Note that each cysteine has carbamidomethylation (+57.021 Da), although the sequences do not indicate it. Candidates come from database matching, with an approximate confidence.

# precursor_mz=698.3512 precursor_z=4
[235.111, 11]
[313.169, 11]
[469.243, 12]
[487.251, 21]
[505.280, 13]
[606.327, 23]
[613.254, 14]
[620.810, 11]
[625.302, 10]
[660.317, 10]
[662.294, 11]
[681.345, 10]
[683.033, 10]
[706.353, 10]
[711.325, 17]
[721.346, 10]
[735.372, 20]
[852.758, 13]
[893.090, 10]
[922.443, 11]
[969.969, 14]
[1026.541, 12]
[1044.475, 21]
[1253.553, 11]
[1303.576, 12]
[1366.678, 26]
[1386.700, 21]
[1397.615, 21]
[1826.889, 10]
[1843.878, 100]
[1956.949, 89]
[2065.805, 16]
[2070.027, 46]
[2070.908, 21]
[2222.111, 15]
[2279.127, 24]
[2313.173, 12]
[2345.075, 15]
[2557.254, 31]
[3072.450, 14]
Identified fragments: no assignments
Potential peptides: no confident match
Measured neutral mass: 2789.376 Da

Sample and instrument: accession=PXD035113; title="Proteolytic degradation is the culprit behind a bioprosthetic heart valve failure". Source organism: Homo sapiens. Protease: trypsin. Spectra were acquired on maXis.